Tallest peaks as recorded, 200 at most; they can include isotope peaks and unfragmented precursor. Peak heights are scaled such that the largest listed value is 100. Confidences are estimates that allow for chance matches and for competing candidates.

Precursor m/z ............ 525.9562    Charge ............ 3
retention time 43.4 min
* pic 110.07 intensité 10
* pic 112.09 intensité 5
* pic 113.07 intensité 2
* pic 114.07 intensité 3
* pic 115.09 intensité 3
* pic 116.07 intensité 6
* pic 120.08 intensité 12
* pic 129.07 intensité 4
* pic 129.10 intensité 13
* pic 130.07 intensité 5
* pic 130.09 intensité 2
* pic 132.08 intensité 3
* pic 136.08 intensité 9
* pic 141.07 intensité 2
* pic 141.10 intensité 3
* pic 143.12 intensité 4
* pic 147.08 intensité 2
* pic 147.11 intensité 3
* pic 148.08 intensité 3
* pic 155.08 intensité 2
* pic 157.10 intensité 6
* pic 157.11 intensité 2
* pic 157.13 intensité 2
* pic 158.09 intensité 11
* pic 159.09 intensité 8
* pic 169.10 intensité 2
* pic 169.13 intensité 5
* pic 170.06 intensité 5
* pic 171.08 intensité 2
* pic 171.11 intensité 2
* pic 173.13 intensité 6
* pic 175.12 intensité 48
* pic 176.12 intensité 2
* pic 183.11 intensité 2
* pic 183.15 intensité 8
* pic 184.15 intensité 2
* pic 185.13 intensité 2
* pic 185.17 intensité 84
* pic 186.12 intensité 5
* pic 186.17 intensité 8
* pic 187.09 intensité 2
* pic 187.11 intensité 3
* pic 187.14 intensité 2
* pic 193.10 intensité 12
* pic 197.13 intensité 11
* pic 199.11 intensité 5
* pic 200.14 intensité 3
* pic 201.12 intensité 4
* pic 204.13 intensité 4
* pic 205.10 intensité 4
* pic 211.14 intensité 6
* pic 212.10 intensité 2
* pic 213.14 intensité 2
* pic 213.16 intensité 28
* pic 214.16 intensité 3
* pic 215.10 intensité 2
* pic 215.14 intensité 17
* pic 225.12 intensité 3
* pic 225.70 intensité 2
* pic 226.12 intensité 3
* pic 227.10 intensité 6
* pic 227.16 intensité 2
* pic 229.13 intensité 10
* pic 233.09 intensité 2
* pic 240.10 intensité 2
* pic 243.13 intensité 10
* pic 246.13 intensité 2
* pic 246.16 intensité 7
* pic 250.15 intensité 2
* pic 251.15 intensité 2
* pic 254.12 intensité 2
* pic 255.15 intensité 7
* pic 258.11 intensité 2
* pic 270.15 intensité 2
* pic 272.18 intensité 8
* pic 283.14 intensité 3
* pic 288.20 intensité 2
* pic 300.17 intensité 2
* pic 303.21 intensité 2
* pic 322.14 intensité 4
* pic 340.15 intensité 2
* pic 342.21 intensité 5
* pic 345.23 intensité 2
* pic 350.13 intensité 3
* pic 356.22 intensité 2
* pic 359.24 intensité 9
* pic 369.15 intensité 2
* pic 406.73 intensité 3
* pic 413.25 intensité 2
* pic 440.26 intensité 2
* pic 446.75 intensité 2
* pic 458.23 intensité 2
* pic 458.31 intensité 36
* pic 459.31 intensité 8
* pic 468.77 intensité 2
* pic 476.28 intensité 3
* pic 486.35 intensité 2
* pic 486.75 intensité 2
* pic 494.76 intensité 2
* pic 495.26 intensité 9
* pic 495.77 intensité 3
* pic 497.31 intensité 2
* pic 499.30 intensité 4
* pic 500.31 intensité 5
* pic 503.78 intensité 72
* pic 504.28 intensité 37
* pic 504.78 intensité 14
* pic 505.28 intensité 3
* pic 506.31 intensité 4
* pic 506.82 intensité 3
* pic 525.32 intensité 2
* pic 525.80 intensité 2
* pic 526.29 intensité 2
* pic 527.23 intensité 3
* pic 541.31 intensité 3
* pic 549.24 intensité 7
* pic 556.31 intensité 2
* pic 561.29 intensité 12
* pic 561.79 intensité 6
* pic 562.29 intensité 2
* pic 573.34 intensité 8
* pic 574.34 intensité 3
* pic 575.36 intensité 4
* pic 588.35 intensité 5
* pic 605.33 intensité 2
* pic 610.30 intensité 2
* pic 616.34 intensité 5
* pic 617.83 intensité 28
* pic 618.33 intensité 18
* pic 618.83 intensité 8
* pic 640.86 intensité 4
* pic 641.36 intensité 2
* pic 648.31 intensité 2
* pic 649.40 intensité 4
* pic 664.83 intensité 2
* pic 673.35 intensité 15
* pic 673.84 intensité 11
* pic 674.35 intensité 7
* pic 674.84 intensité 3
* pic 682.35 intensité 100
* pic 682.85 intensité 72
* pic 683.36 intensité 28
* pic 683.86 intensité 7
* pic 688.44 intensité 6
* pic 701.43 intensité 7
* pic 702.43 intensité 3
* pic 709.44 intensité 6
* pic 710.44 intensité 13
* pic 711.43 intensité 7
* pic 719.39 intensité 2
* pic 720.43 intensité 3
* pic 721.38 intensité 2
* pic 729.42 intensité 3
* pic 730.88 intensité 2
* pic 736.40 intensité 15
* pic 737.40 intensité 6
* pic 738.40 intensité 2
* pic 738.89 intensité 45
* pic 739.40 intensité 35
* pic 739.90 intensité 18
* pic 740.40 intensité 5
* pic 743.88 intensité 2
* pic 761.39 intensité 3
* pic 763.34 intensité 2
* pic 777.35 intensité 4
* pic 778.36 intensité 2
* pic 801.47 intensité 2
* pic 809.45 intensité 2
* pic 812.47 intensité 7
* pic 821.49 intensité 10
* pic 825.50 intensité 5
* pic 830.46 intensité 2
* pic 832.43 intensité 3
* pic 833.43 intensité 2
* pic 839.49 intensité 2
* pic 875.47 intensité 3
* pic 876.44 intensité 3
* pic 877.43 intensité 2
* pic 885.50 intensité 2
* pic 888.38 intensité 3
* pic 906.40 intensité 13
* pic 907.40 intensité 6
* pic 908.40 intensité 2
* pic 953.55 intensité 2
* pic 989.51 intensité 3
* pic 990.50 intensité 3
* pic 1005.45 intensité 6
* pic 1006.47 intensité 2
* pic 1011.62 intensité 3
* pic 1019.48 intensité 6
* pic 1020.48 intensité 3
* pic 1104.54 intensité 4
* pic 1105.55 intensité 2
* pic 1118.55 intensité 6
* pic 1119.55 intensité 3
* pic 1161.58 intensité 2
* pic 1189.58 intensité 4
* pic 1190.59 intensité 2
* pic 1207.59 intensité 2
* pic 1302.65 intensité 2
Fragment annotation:
y1 175.12
y2 246.16
y3 359.24
y4 458.31
y5 573.34
y6 736.40
y7²⁺ 446.75
y8²⁺ 503.78
y9²⁺ 561.29
y10²⁺ 617.83
y11²⁺ 682.35
y12²⁺ 738.89
b2 213.16
b3 342.21
b9 1118.55
y1-H2O 157.11
y1-NH3 158.09
y2-NH3 229.13
y5-NH3 556.31
y7-NH3 875.47
y8-NH3²⁺ 495.26
y9-NH3 1104.54
y11-H2O²⁺ 673.35
a2 185.17
IA-CO internal 157.13
IA internal 185.13
DV-CO internal 187.11
DV internal 215.10
LE-CO internal 215.14
LE-H2O internal 225.12
LE internal 243.13
DNRY internal 549.24
imm(R-NH3) 112.09
imm(Y) 136.08
y1 iso1 176.12
a2 iso1 186.17
b2 iso1 214.16
y4 iso1 459.31
y8-NH3²⁺ iso1 495.77
y8²⁺ iso1 504.28
y8²⁺ iso2 504.78
y8²⁺ iso3 505.28
y9²⁺ iso1 561.79
y9²⁺ iso2 562.29
y5 iso1 574.34
y10²⁺ iso1 618.33
y10²⁺ iso2 618.83
y11-H2O²⁺ iso1 673.84
y11-H2O²⁺ iso2 674.35
y11²⁺ iso1 682.85
y11²⁺ iso2 683.36
y11²⁺ iso3 683.86
y6 iso1 737.40
y12²⁺ iso1 739.40
y12²⁺ iso2 739.90
y12²⁺ iso3 740.40
b9 iso1 1119.55
Peptide call: VLELDNRYDVIAR, 0.99
Molecular formula: C69H114N20O22 | Calculated mass: 1574.8417 Da | Precursor mass error: +3.2 ppm | Intensity explained: 64% | Cleavages seen: 12 of 12 | Species: Streptomyces peucetius | Precursor neutral mass: 1574.847 Da | Residues whose order the peaks leave open: none

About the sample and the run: Species: Streptomyces peucetius subsp. caesius. Enzymatic digestion was performed using trypsin. Instrument used: Q Exactive HF. Fragmentation used: HCD.